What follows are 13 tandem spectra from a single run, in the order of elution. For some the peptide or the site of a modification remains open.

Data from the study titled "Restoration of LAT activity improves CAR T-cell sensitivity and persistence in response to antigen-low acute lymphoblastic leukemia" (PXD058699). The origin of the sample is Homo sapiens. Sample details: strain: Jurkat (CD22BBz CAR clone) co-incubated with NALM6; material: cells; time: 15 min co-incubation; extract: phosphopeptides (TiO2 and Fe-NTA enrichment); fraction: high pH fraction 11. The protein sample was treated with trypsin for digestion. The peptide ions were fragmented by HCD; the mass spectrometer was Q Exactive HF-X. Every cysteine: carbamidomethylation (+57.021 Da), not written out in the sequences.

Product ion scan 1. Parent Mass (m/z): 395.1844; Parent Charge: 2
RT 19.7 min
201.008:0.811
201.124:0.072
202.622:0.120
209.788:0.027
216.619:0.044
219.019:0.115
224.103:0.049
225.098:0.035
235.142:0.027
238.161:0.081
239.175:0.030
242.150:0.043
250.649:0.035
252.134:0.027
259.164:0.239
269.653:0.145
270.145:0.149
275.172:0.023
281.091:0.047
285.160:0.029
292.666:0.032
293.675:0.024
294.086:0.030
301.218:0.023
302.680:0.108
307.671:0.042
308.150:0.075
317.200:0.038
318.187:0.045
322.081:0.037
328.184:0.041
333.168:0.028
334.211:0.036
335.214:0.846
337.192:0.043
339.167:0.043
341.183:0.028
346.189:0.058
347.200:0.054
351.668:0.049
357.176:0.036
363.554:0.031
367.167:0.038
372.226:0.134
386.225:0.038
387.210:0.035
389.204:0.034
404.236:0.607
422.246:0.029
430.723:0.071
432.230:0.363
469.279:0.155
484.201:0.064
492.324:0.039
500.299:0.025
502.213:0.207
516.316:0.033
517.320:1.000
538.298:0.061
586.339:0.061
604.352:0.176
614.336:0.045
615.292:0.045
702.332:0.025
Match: SSLS[+79.9663]PGR[+6.0201]
Match confidence: 99%
Next best: nothing close
Chemical formula: C22[13C]6H51N10O14P
Calculated monoisotopic mass: 788.3525 Da
Mass error: +2.2 ppm
Ions assigned: 517.320 [y5-H3PO4], 335.214 [y3], 404.236 [y4-H3PO4], 259.164 [y5-H3PO4++], 502.213 [y4], 604.352 [y6-H3PO4], 270.145 [b3-H2O], 202.622 [y4-H3PO4++], 302.680 [y6-H3PO4++], 238.161 [y2], 308.150 [y5++], 201.124 [int SL], 484.201 [y4-H2O], 351.668 [y6++], 281.091 [int LS[+79.9663]], 615.292 [y5], 318.187 [y3-NH3], 322.081 [int S[+79.9663]PG], 357.176 [b4-H3PO4], 702.332 [y6]

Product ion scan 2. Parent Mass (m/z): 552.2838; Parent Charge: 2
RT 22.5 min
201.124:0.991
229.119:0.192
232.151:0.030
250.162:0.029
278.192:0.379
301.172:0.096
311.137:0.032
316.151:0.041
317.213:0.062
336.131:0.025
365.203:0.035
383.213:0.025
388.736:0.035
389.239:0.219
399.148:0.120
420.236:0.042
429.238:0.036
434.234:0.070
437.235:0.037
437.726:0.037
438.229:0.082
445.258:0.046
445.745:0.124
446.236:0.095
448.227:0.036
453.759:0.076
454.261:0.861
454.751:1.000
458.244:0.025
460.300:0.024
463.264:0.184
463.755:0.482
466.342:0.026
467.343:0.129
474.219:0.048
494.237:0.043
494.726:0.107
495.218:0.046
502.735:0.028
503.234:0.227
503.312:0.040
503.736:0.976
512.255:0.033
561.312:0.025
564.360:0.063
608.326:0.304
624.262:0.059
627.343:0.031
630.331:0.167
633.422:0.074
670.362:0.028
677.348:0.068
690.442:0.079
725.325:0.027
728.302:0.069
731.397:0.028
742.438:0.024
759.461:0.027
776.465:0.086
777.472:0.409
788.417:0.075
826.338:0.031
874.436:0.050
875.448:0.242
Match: DISGPS[+79.9663]PSK[+4.0251]K[+4.0251]
Match confidence: 60%
Next best: nothing close
Ions assigned: 201.124 [a2], 777.472 [y8-H3PO4], 875.448 [y8], 389.239 [y8-H3PO4++], 229.119 [b2], 467.343 [y4], 438.229 [y8++], 690.442 [y7-H3PO4], 788.417 [y7], 633.422 [y6-H3PO4], 317.213 [y6-H3PO4++], 316.151 [b3], 731.397 [y6]

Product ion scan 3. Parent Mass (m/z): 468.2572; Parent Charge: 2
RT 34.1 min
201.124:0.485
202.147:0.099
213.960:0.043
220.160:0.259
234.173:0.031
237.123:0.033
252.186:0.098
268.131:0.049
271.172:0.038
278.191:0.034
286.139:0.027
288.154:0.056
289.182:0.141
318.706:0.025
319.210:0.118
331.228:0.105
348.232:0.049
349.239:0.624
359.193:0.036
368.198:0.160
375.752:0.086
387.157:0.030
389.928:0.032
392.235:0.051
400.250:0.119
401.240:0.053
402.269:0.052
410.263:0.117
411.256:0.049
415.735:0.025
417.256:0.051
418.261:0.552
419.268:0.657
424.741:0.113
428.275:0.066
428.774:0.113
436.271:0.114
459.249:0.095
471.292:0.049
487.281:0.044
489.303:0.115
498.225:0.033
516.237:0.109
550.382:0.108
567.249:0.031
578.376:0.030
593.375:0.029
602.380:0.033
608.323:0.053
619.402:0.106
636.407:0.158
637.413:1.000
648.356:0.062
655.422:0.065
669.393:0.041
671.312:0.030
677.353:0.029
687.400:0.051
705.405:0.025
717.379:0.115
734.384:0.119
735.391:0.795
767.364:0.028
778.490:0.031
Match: TVSS[+79.9663]K[+4.0251]PTK[+4.0251]
Match confidence: 30%
Next best: TVSS[+79.9663]K[+4.0251]TPK[+4.0251], probability 25%; TVSSK[+4.0251]T[+79.9663]PK[+4.0251], probability 15%
Ions assigned under the best match: 637.413 [y6-H3PO4], 735.391 [y6], 419.268 [precursor-H3PO4++], 349.239 [y3], 201.124 [b2], 368.198 [y6++], 319.210 [y6-H3PO4++], 717.379 [y6-H2O], 550.382 [y5-H3PO4], 331.228 [y3-H2O], 252.186 [y2], 459.249 [precursor-H2O++], 648.356 [y5], 288.154 [b3], 687.400 [b7-H3PO4], 359.193 [y6-H2O++], 498.225 [int S[+79.9663]K[+4.0251]PT], 234.173 [y2-H2O], 387.157 [int SS[+79.9663]K[+4.0251]], 767.364 [b7-H2O]

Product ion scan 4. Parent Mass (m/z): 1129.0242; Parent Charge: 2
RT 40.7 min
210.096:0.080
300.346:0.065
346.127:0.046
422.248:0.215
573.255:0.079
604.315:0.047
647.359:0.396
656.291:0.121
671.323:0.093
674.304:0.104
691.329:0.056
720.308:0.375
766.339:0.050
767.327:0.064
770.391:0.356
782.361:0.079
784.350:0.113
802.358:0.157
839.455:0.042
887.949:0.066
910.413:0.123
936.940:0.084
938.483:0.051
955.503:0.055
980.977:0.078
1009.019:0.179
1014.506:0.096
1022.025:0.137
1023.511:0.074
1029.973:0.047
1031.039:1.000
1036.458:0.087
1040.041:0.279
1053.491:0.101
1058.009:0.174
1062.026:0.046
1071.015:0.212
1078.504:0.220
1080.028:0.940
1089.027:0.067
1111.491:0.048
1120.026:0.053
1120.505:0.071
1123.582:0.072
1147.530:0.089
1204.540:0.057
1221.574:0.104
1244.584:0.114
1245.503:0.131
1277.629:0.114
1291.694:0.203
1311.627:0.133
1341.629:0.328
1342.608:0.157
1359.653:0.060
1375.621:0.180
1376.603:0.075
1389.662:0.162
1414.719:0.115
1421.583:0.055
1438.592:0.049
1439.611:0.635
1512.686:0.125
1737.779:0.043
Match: TPADR[+6.0201]GPS[+79.9663]PAPAPAAS[+79.9663]PQPGSR[+6.0201]
Match confidence: 90%
Next best: nothing close
Chemical formula: C76[13C]12H143N29O36P2
Calculated monoisotopic mass: 2256.0128 Da
Mass error: +9.3 ppm
Species: Homo sapiens
Ions assigned: 1080.028 [precursor-H3PO4++], 647.359 [y6], 770.391 [b8-H3PO4], 1078.504 [y21++], 422.248 [y4], 1291.694 [y14-H3PO4], 1389.662 [y14], 1512.686 [b16-H3PO4], 1221.574 [y12], 1053.491 [y10], 1036.458 [b10], 936.940 [y18++], 980.977 [y20-H3PO4++], 1123.582 [y12-H3PO4], 1120.505 [precursor-NH3++], 887.949 [y18-H3PO4++], 1204.540 [b12], 955.503 [y10-H3PO4], 1120.026 [precursor-H2O++], 938.483 [b10-H3PO4], 1029.973 [y20++], 604.315 [b6], 1737.779 [b18-H3PO4]

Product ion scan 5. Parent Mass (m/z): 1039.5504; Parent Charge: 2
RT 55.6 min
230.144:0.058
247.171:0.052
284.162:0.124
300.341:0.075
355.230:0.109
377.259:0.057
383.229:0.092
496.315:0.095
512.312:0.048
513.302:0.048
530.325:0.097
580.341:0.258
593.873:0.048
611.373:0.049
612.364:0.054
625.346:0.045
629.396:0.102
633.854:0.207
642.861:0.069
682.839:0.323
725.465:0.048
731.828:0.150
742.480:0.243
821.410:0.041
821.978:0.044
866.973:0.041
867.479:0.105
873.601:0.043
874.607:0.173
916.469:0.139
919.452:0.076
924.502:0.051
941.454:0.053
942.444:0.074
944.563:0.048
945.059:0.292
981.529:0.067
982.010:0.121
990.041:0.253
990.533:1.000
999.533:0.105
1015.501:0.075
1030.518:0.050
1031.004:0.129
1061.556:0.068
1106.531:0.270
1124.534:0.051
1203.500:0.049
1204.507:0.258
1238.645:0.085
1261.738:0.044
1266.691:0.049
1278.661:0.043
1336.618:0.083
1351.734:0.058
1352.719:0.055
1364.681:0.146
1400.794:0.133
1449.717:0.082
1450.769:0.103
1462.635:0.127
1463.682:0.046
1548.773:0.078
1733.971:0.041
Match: K[+4.0251]NPSVVIK[+4.0251]PEACS[+79.9663]PQFGK[+4.0251]
Match confidence: 90%
Next best: nothing close
Chemical formula: C88H133[2H]12N24O29PS
Calculated monoisotopic mass: 2077.0821 Da
Mass error: +2.0 ppm
Species: Homo sapiens
Ions assigned: 1106.531 [y10-H3PO4], 580.341 [y5], 1204.507 [y10], 742.480 [b7], 874.607 [b8], 916.469 [y16++], 1400.794 [b13-H3PO4], 284.162 [int PSV], 355.230 [y3], 867.479 [y16-H3PO4++], 629.396 [b6], 530.325 [b5], 496.315 [int PSVVI], 383.229 [int PSVV], 1238.645 [y11-H3PO4], 1336.618 [y11], 1449.717 [y12], 1548.773 [y13], 230.144 [b2-NH3], 1351.734 [y12-H3PO4], 612.364 [b6-NH3], 247.171 [b2], 924.502 [y17-H3PO4++], 512.312 [b5-H2O], 513.302 [b5-NH3], 1733.971 [y16-H3PO4]

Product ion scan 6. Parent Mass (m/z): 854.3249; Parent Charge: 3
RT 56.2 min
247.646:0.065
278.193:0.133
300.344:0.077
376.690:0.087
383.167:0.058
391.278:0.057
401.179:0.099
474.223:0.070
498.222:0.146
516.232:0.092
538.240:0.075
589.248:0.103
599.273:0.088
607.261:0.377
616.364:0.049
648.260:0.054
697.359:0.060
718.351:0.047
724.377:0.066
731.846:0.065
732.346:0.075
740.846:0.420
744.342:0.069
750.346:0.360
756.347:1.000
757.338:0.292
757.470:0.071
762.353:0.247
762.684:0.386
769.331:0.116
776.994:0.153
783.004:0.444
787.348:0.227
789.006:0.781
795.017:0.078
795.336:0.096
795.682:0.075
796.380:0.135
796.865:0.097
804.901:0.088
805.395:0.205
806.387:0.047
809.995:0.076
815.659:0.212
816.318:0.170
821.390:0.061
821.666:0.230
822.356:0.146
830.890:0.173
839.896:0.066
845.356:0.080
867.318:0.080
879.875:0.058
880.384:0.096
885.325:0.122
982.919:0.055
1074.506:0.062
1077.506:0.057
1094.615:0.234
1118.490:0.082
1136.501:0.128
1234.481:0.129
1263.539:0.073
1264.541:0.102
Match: ERDHS[+79.9663]PT[+79.9663]PSVFNS[+79.9663]DEERYR
Match confidence: 85%
Next best: nothing close
Chemical formula: C97H148N31O45P3
Calculated monoisotopic mass: 2559.9458 Da
Mass error: +2.7 ppm
Species: Homo sapiens
Ions assigned: 740.846 [y12-H3PO4++], 607.261 [b5-H3PO4], 821.666 [precursor-H3PO4+++], 885.325 [b7-H3PO4], 401.179 [b3], 880.384 [y14-H3PO4++ M+1], 599.273 [y9-H3PO4++], 376.690 [y5++], 538.240 [b4], 247.646 [y3++], 879.875 [y14-H3PO4++], 383.167 [b3-H2O], 648.260 [y9++]

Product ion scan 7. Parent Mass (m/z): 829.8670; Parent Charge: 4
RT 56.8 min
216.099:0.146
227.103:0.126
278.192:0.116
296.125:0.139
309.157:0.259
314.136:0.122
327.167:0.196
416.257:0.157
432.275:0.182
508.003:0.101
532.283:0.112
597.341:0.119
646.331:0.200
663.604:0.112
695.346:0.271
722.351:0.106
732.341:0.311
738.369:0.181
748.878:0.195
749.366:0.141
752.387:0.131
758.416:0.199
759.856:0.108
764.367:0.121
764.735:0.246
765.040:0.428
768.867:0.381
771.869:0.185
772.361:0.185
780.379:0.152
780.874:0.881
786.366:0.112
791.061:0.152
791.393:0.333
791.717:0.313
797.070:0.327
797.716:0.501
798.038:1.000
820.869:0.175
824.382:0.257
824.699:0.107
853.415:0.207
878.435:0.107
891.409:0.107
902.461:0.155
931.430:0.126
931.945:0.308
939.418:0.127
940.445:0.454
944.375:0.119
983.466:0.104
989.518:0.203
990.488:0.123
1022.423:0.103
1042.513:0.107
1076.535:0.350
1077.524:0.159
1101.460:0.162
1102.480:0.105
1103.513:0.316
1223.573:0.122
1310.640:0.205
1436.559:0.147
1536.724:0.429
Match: TNS[+79.9663]DSALHQSTMTPTQPESFSSGSQDVHQK[+4.0251]
Match confidence: 30%
Next best: TNSDS[+79.9663]ALHQSTMTPTQPESFSSGSQDVHQK[+4.0251], probability 25%; TNSDSALHQS[+79.9663]TMTPTQPESFSSGSQDVHQK[+4.0251], probability 15%; TNSDSALHQSTMT[+79.9663]PTQPESFSSGSQDVHQK[+4.0251], probability 10%
The fragments leave the site open.
Ions assigned under the best match: 940.445 [y26+++], 1536.724 [y14], 768.867 [y14++], 1076.535 [y10], 931.945 [y17++], 309.157 [int PTQ-H2O], 824.382 [y15-NH3++], 1310.640 [y12], 758.416 [y6], 327.167 [int PTQ], 416.257 [y3], 902.461 [y8], 1436.559 [b13-H2O], 216.099 [b2], 296.125 [int PES-H2O], 314.136 [int PES], 759.856 [y14-H2O++]

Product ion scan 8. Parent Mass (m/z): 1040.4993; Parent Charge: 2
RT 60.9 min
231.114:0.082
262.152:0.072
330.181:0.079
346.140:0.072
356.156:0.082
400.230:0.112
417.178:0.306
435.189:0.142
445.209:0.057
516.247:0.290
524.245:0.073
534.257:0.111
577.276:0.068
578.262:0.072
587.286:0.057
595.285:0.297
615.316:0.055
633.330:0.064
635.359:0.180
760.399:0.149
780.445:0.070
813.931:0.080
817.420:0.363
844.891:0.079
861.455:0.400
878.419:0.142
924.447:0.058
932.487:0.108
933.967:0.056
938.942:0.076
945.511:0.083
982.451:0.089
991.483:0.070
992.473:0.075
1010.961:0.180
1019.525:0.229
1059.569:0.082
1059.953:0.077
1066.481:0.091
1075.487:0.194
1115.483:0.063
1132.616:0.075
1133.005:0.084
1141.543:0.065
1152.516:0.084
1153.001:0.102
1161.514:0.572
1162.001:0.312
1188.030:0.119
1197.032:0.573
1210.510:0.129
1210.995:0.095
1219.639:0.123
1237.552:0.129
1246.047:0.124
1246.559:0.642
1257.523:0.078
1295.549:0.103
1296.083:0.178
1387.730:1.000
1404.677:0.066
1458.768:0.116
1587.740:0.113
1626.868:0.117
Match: AQSS[+79.9663]PAAPASLSAPEPASQAR[+6.0201]
Match confidence: 75%
Next best: AQS[+79.9663]SPAAPASLSAPEPASQAR[+6.0201], probability 15%
The fragments leave the site open.
Species: Homo sapiens
Ions assigned under the best match: 1387.730 [y14], 861.455 [y8], 595.285 [b7-H3PO4], 1019.525 [y10], 635.359 [y6], 1219.639 [y12], 1626.868 [y17], 1458.768 [y15], 932.487 [y9], 356.156 [b4-H3PO4], 813.931 [y17++], 1132.616 [y11], 524.245 [b6-H3PO4]

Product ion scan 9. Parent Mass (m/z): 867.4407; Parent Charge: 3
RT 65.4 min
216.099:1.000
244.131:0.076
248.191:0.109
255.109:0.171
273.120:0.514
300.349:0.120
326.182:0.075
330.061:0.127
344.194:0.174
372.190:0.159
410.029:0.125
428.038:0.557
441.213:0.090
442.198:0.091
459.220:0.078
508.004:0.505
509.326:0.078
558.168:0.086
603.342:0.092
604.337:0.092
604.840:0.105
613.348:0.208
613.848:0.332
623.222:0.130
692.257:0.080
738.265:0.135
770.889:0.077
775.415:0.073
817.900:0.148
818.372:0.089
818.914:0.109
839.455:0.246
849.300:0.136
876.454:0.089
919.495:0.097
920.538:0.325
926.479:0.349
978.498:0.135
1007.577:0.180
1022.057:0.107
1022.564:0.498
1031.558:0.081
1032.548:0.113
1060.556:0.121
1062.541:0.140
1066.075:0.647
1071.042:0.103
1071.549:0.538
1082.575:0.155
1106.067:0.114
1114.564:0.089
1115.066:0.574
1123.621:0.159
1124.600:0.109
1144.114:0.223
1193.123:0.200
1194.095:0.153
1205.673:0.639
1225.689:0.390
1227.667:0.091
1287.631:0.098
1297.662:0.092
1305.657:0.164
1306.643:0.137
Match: NTGVSPASR[+6.0201]PSPGT[+79.9663]PTSPSNLTSGLK[+4.0251]
Match confidence: 80%
Next best: NTGVSPASR[+6.0201]PS[+79.9663]PGTPTSPSNLTSGLK[+4.0251], probability 5%
The fragments leave the site open.
Species: Homo sapiens
Ions assigned under the best match: 216.099 [b2], 1066.075 [y22-H3PO4++], 1205.673 [y12], 1115.066 [y22++], 1071.549 [y21++], 273.120 [b3], 1022.564 [y21-H3PO4++], 920.538 [y9], 1144.114 [y24-H3PO4++], 1193.123 [y24++], 1007.577 [y10], 344.194 [a4], 255.109 [b3-H2O], 372.190 [b4], 1062.541 [y21-H2O++], 978.498 [y19-H2O++], 1060.556 [b11], 1106.067 [y22-H2O++], 603.342 [y12++], 1297.662 [b14-H3PO4], 442.198 [b5-NH3], 441.213 [b5-H2O], 876.454 [b9], 459.220 [b5], 509.326 [y5], 770.889 [y15++], 244.131 [int GVS]

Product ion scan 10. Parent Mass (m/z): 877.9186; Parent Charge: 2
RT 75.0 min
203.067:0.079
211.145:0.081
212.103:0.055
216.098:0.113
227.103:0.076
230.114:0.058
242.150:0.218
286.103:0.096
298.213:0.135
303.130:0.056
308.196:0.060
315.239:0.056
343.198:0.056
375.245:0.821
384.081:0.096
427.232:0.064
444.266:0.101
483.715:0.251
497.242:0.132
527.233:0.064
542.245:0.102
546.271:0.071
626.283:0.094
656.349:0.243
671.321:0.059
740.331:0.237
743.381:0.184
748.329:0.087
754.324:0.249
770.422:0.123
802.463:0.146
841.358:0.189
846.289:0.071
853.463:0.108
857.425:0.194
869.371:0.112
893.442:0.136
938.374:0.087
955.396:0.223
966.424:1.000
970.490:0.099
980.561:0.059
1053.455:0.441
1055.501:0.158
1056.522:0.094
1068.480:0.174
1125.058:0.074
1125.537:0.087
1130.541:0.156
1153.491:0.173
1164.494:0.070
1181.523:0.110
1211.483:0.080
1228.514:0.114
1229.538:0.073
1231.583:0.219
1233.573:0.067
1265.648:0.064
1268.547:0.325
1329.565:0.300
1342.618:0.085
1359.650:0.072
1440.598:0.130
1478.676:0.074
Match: ALIQTCLNSPDS[+79.9663]PPR[+6.0201]
Match confidence: 99%
Next best: nothing close
Chemical formula: C64[13C]6H118N21O27PS
Calculated monoisotopic mass: 1753.8166 Da
Mass error: +3.5 ppm
Species: Homo sapiens
Ions assigned: 375.245 [y3], 1329.565 [y11], 754.324 [y6], 656.349 [y6-H3PO4], 955.396 [y8], 1231.583 [y11-H3PO4], 857.425 [y8-H3PO4], 841.358 [y7], 743.381 [y7-H3PO4], 1068.480 [y9], 1130.541 [y10-H3PO4], 298.213 [b3], 1440.598 [y12-NH3], 1228.514 [y10], 542.245 [y4], 444.266 [y4-H3PO4], 938.374 [y8-NH3], 1211.483 [y10-NH3], 1359.650 [y12-H3PO4], 343.198 [int IQT]

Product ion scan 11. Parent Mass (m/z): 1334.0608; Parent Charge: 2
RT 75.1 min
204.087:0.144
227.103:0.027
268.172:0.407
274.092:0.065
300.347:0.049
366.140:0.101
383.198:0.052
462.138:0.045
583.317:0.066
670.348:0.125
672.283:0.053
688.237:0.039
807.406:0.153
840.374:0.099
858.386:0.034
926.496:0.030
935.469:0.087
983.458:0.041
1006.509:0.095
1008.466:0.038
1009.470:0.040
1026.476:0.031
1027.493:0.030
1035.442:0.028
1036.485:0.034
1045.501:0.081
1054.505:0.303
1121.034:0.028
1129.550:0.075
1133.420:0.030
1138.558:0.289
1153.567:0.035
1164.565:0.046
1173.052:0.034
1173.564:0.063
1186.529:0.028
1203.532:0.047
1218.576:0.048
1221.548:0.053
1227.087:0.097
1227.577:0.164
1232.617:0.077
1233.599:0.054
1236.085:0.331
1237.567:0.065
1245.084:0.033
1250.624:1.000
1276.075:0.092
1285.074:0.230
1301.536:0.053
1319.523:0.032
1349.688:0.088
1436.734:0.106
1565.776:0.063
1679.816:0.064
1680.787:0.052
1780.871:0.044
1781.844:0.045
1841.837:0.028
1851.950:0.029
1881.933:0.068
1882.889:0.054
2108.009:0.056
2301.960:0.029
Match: S[+79.9663]GS[+79.9663]PAPETTNESVPFAQHSSLDSR[+6.0201]
Match confidence: 99%
Next best: nothing close
Chemical formula: C98[13C]6H163N31O47P2
Calculated monoisotopic mass: 2666.0994 Da
Mass error: +2.9 ppm
Species: Homo sapiens
Ions assigned: 1250.624 [y11], 268.172 [y2], 1054.505 [y19++], 1138.558 [y21++], 1285.074 [precursor-H3PO4++], 807.406 [y7], 670.348 [y6], 1436.734 [y13], 1006.509 [y9], 1349.688 [y12], 935.469 [y8], 1045.501 [y19-H2O++], 1232.617 [y11-H2O], 1129.550 [y21-H2O++], 1881.933 [y17], 583.317 [y5], 1679.816 [y15], 1565.776 [y14], 1173.564 [y22-H3PO4++ M+1], 2108.009 [y19], 1233.599 [y11-NH3], 672.283 [int PETTNE], 383.198 [y3], 462.138 [b5-H3PO4], 1780.871 [y16], 688.237 [b7-H3PO4], 1153.567 [y10], 1173.052 [y22-H3PO4++], 1319.523 [b13-H3PO4], 1133.420 [b11-H3PO4], 2301.960 [b22-H3PO4], 227.103 [int PE]

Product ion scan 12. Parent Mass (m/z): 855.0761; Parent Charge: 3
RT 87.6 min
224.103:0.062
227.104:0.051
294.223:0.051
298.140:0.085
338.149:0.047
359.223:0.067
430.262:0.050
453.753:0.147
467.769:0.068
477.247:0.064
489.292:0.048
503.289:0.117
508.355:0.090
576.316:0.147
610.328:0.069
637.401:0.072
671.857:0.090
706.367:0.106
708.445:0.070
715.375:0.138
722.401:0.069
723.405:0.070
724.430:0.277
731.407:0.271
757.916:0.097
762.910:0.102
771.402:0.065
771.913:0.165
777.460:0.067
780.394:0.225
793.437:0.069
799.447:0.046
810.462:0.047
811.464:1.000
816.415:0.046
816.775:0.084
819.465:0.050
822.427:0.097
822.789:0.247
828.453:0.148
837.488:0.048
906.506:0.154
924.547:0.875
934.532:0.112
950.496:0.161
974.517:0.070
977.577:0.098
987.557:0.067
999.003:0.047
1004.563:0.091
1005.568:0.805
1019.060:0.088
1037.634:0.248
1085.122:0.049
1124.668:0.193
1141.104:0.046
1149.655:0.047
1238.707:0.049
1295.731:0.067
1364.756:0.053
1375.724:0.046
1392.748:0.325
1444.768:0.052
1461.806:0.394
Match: S[+79.9663]PGTGPSPFSSSLGHLNHLGGSLDR[+6.0201]
Match confidence: 50%
Next best: SPGTGPS[+79.9663]PFSSSLGHLNHLGGSLDR[+6.0201], probability 5%
The fragments leave the site open.
Ions assigned under the best match: 950.496 [y18++], 822.427 [precursor-H3PO4+++], 723.405 [y7], 974.517 [y9], 610.328 [y6], 224.103 [b3-H3PO4]

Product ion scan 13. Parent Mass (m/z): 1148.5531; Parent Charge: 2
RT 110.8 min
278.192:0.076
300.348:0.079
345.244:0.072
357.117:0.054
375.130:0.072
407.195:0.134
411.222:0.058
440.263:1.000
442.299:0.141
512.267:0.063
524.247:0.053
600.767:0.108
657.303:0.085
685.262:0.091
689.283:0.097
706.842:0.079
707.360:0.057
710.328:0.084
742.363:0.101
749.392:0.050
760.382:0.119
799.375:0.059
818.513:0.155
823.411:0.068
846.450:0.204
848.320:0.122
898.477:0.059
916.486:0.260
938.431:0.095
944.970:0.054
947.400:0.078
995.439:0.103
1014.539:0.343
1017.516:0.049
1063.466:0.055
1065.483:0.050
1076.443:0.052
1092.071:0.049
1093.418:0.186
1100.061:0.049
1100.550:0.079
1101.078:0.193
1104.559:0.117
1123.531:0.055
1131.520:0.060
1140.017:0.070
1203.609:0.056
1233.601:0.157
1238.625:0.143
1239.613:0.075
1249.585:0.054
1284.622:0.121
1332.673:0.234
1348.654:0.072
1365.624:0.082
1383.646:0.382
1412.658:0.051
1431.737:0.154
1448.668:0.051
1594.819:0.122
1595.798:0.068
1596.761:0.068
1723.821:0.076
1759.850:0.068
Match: HGTDLWLDSCVVPPLS[+79.9663]PPPK picked at isotope +1
Match confidence: 60%
Next best: nothing close
Ions assigned: 1383.646 [b12], 938.431 [b8], 710.328 [b6], 1365.624 [b12-H2O], 1759.850 [b16-H3PO4], 823.411 [b7], 524.247 [b5]